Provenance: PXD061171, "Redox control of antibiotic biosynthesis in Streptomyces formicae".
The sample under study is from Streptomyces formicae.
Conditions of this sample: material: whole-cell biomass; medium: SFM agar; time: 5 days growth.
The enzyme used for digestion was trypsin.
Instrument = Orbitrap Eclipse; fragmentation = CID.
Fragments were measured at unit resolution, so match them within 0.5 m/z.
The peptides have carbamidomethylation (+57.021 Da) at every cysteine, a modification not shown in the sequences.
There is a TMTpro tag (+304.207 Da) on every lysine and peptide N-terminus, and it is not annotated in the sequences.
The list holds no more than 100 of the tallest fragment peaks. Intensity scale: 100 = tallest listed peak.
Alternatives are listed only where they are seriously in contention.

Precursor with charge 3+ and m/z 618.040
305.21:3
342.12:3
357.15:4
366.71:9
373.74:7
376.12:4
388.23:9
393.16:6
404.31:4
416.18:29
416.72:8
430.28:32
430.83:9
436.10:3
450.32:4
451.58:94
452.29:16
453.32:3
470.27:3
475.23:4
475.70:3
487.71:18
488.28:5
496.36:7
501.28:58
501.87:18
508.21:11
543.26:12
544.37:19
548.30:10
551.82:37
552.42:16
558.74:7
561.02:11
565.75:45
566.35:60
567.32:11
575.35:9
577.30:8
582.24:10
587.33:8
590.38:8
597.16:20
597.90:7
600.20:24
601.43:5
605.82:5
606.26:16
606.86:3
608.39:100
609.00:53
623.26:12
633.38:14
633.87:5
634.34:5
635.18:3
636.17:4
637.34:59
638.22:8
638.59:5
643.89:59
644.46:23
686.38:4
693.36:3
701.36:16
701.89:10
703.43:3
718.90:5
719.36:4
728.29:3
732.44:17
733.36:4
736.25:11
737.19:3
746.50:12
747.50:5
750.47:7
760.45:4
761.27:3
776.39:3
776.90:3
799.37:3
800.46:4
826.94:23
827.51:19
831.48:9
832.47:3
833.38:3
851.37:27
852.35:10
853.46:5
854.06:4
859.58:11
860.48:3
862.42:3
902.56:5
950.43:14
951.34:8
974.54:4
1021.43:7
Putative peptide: ASAVLLDQLADK (prob. 99%)
Modified residues: only the fixed ones
Theoretical neutral mass: 1851.0963 Da
Matched intensity: 43%
Bonds covered: 8 of 11
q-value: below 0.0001
Source protein: Sporulation protein (KY5_0092c, A0A291Q0D8)
Position in protein: 17-28
Taxon: Streptomyces formicae
Stretches of unproven order: A1-V4
Annotation: b6++ at 430.28 | y1 at 451.58 | b7++ at 487.71 | y2-H2O at 548.30 | b8++ at 551.82 | y2 at 566.35 | y2 13C at 567.32 | b9++ at 608.39 | b4 at 633.38 | y3 at 637.34 | y3 13C at 638.22 | b10++ at 643.89 | b11++ at 701.36 | y4-H2O at 732.44 | y4-H2O 13C at 733.36 | b5 at 746.50 | b5 13C at 747.50 | y4 at 750.47 | b6 at 859.58 | b7 at 974.54